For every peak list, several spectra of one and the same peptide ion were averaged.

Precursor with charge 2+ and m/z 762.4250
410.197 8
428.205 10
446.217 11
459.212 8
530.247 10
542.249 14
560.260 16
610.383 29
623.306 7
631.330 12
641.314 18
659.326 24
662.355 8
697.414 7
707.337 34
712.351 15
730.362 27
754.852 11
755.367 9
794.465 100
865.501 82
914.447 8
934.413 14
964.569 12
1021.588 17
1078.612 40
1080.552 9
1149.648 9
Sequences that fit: {"SLSSAGGVAPSPPVAVK": "99%"}
Modified residues: none; Chemical formula: C67H114N18O22; Theoretical neutral mass: 1522.8355 Da; Matched intensity: 81%
Peaks accounted for: 610.383 y6 | 697.414 y7 | 794.465 y8 | 865.501 y9 | 964.569 y10 | 1021.588 y11 | 1078.612 y12 | 1149.648 y13 | 662.355 y15^2 | 446.217 b5 | 560.260 b7 | 659.326 b8 | 730.362 b9 | 914.447 b11 | 428.205 b5-H2O | 542.249 b7-H2O | 641.314 b8-H2O | 712.351 b9-H2O | 631.330 a8

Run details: Sample species: Zea mays. Fragmentation | CID.